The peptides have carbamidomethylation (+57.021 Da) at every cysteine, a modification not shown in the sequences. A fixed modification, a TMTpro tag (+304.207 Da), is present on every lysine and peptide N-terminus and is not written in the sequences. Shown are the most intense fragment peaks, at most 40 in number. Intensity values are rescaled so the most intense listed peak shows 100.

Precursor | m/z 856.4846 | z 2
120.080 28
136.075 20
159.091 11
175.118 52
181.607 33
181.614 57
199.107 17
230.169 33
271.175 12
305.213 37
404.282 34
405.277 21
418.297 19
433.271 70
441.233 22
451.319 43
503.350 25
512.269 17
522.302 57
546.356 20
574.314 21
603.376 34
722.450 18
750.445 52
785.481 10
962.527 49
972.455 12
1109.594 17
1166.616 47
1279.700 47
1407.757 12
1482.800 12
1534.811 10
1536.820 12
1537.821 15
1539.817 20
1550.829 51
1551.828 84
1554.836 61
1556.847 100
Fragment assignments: [(433.271, "b1"), (522.302, "y4"), (175.118, "y1"), (750.445, "b4"), (962.527, "y8"), (1279.700, "y11"), (1166.616, "y10"), (305.213, "whole tag"), (603.376, "b3"), (120.080, "imm. F"), (441.233, "PTLE internal"), (405.277, "a1"), (136.075, "imm. Y"), (546.356, "b2"), (722.450, "a4"), (1109.594, "y9"), (512.269, "PTLEA internal"), (199.107, "PT internal"), (271.175, "y2-NH3")]
Potential peptides:
1. QLGFPTLEAYLR [high]
Mods: only the fixed ones; Formula: C74[13C]7H127N17[15N]2O21; Precursor mass error: -4.8 ppm; Matched intensity: 48%; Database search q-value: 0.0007; Source protein: Tudor domain-containing protein 7 (TDRD7, Q8NHU6); Protein's organism: Homo sapiens; Measured neutral mass: 1710.955 Da; Order not fixed by the main ion series: P5-E8, A9-L11

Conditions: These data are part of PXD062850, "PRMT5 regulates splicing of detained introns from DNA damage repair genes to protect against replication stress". Species: Homo sapiens. Recorded for this sample: material: Merkel cell carcinoma cells. Proteolysis: trypsin. Mass spectrometer: Orbitrap Eclipse. Fragmentation method: HCD.